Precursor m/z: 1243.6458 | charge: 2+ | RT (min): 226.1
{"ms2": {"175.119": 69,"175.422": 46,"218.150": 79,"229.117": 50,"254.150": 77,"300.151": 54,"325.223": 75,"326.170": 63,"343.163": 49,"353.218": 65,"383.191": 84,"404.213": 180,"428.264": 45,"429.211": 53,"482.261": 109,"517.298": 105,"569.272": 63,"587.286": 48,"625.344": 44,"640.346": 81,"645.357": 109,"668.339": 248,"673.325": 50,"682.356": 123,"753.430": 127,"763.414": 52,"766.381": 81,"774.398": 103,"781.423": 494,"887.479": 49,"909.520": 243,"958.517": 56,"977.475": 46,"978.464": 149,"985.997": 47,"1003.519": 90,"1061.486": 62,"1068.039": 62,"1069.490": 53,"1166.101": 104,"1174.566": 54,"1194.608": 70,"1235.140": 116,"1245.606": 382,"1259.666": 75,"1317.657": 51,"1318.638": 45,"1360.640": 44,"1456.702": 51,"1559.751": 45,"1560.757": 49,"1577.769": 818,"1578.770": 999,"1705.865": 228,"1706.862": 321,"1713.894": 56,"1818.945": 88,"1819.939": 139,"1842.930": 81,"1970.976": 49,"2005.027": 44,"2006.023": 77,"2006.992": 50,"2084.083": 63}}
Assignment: VGPVEWLKPYTEEALEQLGEAK (confidence 99%)
Modifications: none
Error: +1.2 ppm
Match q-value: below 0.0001
Fragment annotation: y(2)+ at 218.150 | internal VE at 229.117 | b(3)+ at 254.150 | a(4)+ at 325.223 | internal PVE at 326.170 | b(4)+ at 353.218 | internal GPVE at 383.191 | y(4)+ at 404.213 | internal WLK at 428.264 | internal EWL at 429.211 | b(5)+ at 482.261 | y(5)+ at 517.298 | a(6)+ at 640.346 | y(6)+ at 645.357 | b(6)+ at 668.339 | a(7)+ at 753.430 | b(7)-H2O+ at 763.414 | y(7)+ at 774.398 | b(7)+ at 781.423 | y(8)+ at 887.479 | b(8)+ at 909.520 | y(9)+ at 958.517 | prec-NH3++ at 1235.140 | y(12)+ at 1317.657 | y(14)-H2O+ at 1559.751 | y(14)-H2O+ 13C at 1560.757 | y(14)+ at 1577.769 | y(14)+ 13C at 1578.770 | y(15)+ at 1705.865 | y(15)+ 13C at 1706.862 | y(16)+ at 1818.945 | y(16)+ 13C at 1819.939 | y(17)+ at 2005.027 | y(17)+ 13C at 2006.023

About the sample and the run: Sample details: organism: Synechococcus; treatment: uninfected. Proteins were cut into peptides with trypsin. These are HCD spectra acquired on Q Exactive.